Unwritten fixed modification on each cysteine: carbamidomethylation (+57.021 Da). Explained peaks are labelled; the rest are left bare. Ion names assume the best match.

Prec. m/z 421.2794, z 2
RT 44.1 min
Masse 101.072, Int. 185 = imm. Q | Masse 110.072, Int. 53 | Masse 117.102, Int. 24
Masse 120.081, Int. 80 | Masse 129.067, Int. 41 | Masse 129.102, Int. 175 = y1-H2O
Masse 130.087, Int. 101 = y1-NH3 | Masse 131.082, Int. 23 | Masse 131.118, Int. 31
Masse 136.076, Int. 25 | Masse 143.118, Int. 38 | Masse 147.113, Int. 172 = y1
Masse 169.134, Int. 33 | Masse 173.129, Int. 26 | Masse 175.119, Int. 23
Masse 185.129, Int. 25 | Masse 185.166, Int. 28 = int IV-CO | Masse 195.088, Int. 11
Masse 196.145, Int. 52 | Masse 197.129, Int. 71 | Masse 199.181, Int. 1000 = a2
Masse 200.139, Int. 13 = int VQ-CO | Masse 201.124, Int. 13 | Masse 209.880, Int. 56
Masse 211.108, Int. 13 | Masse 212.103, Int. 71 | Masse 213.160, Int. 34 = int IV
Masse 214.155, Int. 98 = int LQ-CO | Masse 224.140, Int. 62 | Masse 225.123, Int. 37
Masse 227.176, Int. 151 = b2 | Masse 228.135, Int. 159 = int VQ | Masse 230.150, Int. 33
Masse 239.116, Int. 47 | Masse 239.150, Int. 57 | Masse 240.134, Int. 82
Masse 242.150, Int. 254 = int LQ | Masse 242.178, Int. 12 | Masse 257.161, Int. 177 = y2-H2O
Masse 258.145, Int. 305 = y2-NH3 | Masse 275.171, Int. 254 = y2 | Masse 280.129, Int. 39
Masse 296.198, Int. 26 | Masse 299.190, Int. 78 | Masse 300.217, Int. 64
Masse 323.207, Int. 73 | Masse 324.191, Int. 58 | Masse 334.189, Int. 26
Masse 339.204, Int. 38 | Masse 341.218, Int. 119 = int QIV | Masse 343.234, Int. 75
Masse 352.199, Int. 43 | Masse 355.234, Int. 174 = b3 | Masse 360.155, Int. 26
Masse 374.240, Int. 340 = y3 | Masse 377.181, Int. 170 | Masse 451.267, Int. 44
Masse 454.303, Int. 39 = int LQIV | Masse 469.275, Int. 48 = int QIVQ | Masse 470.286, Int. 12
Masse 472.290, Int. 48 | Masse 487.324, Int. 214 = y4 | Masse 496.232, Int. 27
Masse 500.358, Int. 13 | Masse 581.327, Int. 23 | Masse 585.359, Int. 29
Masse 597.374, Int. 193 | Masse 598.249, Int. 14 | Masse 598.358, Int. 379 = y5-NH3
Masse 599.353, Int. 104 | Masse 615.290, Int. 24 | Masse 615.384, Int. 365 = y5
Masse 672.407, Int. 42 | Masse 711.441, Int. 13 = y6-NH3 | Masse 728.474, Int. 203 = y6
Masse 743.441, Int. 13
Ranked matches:
#1 LLQIVQK (confidence 99%)
PTMs: none | Calculated monoisotopic mass: 840.5433 Da | Precursor error: +1.1 ppm | Explained intensity: 68% | From protein: Cell division protein FtsZ (ftsZ, Q182X9) | Position in protein: 170-176 | Taxon: Clostridioides difficile | Residues the ladder does not order: none

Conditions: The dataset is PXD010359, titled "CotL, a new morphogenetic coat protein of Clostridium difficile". Source species: Clostridioides difficile 630. Experimental condition: strain: 630; material: spores; extract: total spore proteins, urea 8 M. Cleavage enzyme: trypsin. Peptides were fragmented with HCD and the spectra were recorded on Q Exactive HF.